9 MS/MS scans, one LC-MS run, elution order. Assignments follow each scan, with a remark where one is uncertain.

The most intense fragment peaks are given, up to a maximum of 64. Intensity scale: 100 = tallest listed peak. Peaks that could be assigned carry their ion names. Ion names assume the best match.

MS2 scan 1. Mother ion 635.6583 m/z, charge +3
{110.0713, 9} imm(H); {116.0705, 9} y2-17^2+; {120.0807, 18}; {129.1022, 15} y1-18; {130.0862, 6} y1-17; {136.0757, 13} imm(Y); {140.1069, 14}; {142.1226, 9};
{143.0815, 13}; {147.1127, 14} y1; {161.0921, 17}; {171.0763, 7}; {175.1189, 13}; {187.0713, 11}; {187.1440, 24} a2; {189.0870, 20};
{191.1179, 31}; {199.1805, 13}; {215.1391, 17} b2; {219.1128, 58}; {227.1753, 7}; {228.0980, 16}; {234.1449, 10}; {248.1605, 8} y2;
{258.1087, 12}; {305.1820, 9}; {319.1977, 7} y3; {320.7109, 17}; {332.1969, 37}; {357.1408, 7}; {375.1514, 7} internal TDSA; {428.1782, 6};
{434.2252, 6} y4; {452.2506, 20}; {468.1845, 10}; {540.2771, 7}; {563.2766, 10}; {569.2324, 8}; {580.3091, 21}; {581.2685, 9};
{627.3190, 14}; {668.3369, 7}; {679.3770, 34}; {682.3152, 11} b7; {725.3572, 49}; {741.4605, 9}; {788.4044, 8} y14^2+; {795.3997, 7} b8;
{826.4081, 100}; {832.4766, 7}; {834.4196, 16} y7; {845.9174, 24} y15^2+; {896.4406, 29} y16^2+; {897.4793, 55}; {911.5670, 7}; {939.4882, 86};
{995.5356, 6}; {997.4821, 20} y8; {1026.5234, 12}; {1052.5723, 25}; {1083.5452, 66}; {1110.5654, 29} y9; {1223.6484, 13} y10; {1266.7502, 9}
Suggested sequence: ITDSAGHILYSK[Propionyl]EDATK
Posterior probability: 85%
Mods: propionylation on K12
Monoisotopic mass: 1903.9527 Da
Mass error: +0.2 ppm
Protein: Transmembrane emp24 domain-containing protein 10 (TMED10, P49755)
Neutral mass: 1903.953 Da

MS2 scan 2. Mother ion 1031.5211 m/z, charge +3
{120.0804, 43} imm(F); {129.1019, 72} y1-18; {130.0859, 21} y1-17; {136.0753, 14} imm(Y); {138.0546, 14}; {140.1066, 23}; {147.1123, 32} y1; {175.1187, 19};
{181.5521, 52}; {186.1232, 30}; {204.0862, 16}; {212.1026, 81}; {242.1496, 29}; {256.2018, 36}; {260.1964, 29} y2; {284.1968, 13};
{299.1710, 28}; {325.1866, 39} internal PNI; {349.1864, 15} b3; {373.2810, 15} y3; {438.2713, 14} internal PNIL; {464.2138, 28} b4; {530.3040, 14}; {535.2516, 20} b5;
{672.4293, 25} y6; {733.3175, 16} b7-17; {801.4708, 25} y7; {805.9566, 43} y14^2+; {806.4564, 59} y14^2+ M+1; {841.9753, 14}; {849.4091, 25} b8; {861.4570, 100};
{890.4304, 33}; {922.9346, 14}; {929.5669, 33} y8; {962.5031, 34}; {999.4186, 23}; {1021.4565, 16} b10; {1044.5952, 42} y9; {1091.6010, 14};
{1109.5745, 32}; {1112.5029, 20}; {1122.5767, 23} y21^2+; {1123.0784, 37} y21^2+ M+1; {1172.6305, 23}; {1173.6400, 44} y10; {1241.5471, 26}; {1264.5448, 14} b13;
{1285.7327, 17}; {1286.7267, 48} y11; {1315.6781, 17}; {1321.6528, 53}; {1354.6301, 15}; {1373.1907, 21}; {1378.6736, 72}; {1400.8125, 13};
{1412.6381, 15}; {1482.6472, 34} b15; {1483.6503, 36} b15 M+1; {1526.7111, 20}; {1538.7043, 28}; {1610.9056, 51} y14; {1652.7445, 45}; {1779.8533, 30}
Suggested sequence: YGKDATNVGDEGGFAPNILEN[Deamidated]KEGLELLK
Posterior probability: 99%
Mods: deamidation on N21
Monoisotopic mass: 3091.5350 Da
Mass error: +2.1 ppm
Protein: Alpha-enolase (ENO1, P06733)
Neutral mass: 3091.541 Da

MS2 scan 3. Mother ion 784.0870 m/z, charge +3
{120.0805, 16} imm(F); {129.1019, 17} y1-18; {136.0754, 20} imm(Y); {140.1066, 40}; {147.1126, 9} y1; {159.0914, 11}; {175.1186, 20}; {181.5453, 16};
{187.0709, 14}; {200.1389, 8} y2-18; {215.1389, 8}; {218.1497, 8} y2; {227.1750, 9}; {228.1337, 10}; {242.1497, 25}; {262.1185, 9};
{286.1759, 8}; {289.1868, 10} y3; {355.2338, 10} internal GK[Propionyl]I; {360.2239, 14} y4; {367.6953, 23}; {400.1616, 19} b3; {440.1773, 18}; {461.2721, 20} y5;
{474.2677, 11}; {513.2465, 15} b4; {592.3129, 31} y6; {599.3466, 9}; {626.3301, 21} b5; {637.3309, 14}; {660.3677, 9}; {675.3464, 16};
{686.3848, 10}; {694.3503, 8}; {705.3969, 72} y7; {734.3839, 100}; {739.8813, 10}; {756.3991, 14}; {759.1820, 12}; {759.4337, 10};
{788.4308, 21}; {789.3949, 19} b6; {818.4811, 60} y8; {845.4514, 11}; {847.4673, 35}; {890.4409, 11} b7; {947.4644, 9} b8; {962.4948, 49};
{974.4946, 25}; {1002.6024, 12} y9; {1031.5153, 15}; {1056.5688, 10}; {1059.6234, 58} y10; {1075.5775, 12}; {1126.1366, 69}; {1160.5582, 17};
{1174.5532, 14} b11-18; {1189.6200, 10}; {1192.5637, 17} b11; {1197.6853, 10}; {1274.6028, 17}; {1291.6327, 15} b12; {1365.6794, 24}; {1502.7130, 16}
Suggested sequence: FDHILYTGSTGVGK[Propionyl]IIMTAAAK
Posterior probability: 90%
Mods: propionylation on K14
Monoisotopic mass: 2349.2403 Da
Mass error: -0.5 ppm
Protein: Aldehyde dehydrogenase, dimeric NADP-preferring (ALDH3A1, P30838)
Neutral mass: 2349.239 Da

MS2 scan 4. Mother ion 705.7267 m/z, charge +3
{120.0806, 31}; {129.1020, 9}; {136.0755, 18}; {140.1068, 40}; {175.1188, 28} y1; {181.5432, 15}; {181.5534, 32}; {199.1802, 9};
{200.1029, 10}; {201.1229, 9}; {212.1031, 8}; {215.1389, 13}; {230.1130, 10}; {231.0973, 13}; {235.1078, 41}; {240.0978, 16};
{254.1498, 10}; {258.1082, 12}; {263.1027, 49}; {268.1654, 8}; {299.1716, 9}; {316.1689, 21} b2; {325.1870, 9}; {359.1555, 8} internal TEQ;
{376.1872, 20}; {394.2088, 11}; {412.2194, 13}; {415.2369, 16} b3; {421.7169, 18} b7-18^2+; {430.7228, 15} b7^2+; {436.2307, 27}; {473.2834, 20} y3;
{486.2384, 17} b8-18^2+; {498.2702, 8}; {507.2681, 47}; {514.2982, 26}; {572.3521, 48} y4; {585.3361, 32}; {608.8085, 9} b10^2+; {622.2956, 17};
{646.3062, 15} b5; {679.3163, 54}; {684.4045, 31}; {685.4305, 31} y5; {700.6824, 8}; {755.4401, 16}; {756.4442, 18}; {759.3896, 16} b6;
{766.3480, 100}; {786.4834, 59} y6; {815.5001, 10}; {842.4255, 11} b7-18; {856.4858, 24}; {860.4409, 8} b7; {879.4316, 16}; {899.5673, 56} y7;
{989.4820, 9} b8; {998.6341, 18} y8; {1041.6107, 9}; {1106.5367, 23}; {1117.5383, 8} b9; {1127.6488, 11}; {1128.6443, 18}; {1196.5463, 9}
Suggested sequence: MK[Propionyl]VAC[Carbamidomethyl]ITEQVLTLVNK[Propionyl]R
Posterior probability: 75%
Neutral mass: 2114.158 Da

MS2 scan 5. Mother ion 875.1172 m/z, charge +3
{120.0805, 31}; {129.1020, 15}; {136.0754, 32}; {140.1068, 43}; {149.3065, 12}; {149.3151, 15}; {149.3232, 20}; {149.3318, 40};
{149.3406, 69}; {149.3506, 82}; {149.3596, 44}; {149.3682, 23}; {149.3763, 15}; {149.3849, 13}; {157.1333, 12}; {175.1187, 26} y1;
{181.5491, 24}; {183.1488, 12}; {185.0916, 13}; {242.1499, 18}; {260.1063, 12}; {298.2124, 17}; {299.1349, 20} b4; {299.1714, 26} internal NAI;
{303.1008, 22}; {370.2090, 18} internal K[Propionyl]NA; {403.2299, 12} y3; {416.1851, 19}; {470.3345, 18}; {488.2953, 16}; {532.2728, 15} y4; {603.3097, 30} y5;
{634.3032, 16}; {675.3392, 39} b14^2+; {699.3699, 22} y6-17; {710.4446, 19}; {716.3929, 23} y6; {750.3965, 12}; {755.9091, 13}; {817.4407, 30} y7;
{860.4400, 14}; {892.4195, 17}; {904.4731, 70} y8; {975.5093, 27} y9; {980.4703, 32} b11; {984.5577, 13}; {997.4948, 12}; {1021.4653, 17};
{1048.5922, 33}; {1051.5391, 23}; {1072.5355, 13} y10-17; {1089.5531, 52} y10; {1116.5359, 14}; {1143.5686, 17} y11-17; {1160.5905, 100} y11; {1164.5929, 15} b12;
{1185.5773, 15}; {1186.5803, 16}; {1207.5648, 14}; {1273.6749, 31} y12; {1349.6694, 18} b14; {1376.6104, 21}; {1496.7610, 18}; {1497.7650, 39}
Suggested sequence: GGPSPGDVEAIK[Propionyl]NAIANASTLAEVER selected as M+1
Posterior probability: 90%
Mods: propionylation on K12
Monoisotopic mass: 2621.3297 Da
Protein: U2 small nuclear ribonucleoprotein A' (SNRPA1, P09661)
Neutral mass: 2622.330 Da (M+1 peak)

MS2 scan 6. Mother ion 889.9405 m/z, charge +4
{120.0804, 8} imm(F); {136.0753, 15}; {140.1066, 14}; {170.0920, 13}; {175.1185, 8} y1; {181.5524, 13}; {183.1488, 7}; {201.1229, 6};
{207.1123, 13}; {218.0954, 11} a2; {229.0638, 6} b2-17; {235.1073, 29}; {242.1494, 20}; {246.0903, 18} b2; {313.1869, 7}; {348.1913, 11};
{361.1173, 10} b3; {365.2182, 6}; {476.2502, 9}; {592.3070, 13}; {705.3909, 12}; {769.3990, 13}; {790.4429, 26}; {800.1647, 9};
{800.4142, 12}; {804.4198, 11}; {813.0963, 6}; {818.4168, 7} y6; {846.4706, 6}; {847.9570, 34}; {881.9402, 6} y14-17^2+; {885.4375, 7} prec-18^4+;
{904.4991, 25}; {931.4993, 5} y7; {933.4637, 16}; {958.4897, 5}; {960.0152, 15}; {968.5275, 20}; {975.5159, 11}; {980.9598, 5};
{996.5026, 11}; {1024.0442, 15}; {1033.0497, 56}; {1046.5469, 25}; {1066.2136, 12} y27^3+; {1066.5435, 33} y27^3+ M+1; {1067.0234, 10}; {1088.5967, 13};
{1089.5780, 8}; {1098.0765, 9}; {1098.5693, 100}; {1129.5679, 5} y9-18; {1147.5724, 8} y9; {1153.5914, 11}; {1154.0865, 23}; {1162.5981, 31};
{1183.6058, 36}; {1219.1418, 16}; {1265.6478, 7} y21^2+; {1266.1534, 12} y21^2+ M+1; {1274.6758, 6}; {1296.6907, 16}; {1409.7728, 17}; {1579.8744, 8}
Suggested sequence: NMDPLNDNIATLLHQSSDK[Propionyl]FVSELWKDVDR
Posterior probability: 30%
Neutral mass: 3555.733 Da

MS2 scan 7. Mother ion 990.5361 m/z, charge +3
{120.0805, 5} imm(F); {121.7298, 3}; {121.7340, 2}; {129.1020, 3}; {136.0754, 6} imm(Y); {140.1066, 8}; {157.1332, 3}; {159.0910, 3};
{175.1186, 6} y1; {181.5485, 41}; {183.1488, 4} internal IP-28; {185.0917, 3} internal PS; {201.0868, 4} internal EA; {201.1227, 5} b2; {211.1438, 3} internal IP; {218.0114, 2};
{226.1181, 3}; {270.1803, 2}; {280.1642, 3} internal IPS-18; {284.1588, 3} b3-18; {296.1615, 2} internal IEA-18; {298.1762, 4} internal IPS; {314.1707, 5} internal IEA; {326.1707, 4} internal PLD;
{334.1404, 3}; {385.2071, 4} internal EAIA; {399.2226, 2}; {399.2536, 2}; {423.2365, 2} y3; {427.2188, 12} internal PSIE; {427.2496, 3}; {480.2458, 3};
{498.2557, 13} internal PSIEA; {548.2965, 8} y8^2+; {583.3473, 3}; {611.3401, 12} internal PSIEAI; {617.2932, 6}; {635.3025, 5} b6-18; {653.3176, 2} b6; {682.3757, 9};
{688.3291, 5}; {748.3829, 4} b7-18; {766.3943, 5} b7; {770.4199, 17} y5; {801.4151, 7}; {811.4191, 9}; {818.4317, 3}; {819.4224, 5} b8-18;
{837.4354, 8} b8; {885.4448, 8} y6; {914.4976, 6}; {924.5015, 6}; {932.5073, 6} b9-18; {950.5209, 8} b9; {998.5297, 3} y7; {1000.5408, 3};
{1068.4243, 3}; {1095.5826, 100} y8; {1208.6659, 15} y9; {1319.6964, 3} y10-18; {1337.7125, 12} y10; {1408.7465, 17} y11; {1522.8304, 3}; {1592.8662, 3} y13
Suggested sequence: ISTYSTIAIPSIEAIAELPLDYK[Propionyl]FTR selected as M+1
Posterior probability: 90%
Mods: propionylation on K23
Monoisotopic mass: 2967.5845 Da
Protein: 5'-nucleotidase domain-containing protein 1 (NT5DC1, Q5TFE4)
Neutral mass: 2968.586 Da (M+1 peak)

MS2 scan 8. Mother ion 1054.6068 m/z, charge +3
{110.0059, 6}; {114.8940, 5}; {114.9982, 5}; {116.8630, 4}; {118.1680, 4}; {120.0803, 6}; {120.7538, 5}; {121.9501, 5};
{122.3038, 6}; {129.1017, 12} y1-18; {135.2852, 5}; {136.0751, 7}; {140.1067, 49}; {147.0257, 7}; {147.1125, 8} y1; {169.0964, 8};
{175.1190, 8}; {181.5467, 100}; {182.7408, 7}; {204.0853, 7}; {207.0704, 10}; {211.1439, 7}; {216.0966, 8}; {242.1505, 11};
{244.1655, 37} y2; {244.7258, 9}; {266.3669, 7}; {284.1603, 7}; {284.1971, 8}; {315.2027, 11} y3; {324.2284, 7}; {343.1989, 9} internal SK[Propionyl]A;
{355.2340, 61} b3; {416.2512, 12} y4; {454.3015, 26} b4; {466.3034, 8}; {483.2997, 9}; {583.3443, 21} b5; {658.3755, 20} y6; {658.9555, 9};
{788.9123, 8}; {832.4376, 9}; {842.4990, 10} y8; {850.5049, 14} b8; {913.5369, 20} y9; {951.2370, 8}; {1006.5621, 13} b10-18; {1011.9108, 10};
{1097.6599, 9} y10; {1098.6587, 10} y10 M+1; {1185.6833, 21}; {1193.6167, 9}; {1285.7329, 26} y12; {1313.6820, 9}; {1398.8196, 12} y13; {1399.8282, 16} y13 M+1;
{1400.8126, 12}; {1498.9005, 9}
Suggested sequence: VAK[Propionyl]VEPAVSSVVNSIQVLTSK[Propionyl]AAILETAPK
Posterior probability: 40%
Neutral mass: 3160.799 Da

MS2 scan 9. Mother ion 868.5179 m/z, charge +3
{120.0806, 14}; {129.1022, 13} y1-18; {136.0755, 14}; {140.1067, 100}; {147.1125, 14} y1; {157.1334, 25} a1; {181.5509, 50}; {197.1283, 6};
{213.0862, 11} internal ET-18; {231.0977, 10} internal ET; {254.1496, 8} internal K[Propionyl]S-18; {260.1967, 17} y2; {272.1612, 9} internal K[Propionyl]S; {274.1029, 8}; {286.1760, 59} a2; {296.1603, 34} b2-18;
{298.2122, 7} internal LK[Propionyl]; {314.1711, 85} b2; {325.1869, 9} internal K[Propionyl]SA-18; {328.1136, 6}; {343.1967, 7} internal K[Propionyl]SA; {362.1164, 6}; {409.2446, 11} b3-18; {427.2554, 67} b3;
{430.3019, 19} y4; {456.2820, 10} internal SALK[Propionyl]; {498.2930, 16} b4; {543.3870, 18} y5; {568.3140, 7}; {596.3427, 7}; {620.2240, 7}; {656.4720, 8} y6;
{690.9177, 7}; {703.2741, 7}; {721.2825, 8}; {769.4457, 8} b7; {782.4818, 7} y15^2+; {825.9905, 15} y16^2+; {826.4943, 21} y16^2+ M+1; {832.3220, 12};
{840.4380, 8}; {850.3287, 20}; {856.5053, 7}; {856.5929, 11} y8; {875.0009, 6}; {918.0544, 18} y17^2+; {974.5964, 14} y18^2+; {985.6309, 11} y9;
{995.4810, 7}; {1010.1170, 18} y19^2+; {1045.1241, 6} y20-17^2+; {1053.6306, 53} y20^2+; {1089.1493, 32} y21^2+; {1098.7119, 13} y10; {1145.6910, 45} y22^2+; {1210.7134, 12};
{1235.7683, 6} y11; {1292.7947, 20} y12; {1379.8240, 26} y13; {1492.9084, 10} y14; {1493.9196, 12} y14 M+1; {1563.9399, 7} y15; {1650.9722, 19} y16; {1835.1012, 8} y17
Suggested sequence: K[Propionyl]ELASALK[Propionyl]SALSGHLETVILGLLK
Posterior probability: 90%
Mods: propionylation on K1 and propionylation on K8
Monoisotopic mass: 2602.5309 Da
Mass error: +0.4 ppm
Neutral mass: 2602.532 Da

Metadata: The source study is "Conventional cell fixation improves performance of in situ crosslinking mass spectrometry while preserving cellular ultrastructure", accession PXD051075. The study covers Escherichia coli and Homo sapiens. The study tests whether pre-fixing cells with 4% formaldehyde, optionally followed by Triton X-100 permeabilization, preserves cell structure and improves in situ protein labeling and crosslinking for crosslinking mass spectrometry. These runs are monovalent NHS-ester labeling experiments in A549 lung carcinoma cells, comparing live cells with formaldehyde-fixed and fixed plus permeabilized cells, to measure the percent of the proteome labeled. Sample conditions: strain: A549; material: cells; treatment: no fixation; dose: 1 mM labeling reagent; time: 30 min labeling; medium: Ham's F-12K with 10% FBS. Proteolysis was carried out with trypsin. Instrument = Orbitrap Eclipse; fragmentation = HCD.